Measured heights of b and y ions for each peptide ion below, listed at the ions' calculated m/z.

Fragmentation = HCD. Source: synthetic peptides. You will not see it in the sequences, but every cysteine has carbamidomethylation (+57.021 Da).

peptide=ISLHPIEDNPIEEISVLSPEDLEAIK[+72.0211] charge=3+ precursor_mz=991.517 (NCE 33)
110.071 15 y(1)++
201.123 14 b(2)
451.266 26 b(4)
510.261 22 b(9)++
558.788 34 b(10)++
615.330 21 b(11)++
905.473 18 b(8)
986.504 16 y(8)
1019.516 100 b(9)
1073.536 17 y(9)
1229.652 49 b(11)
1358.695 21 b(12)

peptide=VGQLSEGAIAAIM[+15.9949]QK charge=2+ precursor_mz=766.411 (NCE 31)
147.113 28 y(1)
157.097 16 b(2)
275.171 10 y(2)
285.156 100 b(3)
398.240 12 b(4)
422.207 35 y(3)
485.272 4 b(5)
535.291 17 y(4)
606.328 25 y(5)
614.314 8 b(6)
624.337 2 y(12)++
671.336 1 b(7)
677.365 39 y(6)
742.373 6 b(8)
790.449 20 y(7)
861.486 10 y(8)
918.508 30 y(9)
926.494 4 b(10)
1047.550 19 y(10)
1134.582 37 y(11)
1247.666 10 y(12)
1432.746 1 y(14)

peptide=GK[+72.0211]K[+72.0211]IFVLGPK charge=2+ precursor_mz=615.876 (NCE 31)
147.113 25 y(1)
244.166 20 y(2)
258.145 69 b(2)
301.187 38 y(3)
409.245 3 b(6)++
414.271 21 y(4)
458.261 63 b(3)
513.340 17 y(5)
571.345 10 b(4)
587.366 10 y(9)++
660.408 81 y(6)
718.413 1 b(5)
773.492 73 y(7)
973.608 100 y(8)

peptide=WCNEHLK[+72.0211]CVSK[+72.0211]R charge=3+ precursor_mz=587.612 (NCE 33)
175.119 60 y(1)
231.637 6 y(3)++
281.171 3 y(4)++
375.235 19 y(2)
462.267 100 y(3)
561.336 69 y(4)

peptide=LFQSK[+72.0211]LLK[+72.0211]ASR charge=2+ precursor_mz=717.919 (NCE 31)
175.119 29 y(1)
261.160 41 b(2)
262.151 31 y(2)
323.698 1 y(5)++
333.188 52 y(3)
338.687 1 b(5)++
389.218 27 b(3)
476.250 6 b(4)
480.298 1 y(7)++
523.814 1 y(8)++
533.304 63 y(4)
587.843 6 y(9)++
646.388 61 y(5)
661.377 7 y(10)++
676.366 7 b(5)
759.472 80 y(6)
789.451 3 b(6)
902.535 1 b(7)
959.588 41 y(7)
1046.620 100 y(8)
1102.651 1 b(8)
1174.679 59 y(9)
1260.720 3 b(10)
1321.747 3 y(10)

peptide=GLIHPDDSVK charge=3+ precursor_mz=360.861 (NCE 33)
147.113 37 y(1)
171.113 9 b(2)
246.181 7 y(2)
330.664 5 y(6)++
333.213 18 y(3)
399.193 17 y(7)++
421.256 1 b(4)
448.240 22 y(4)
455.735 1 y(8)++
563.267 13 y(5)
660.320 100 y(6)
748.362 1 b(7)
797.379 2 y(7)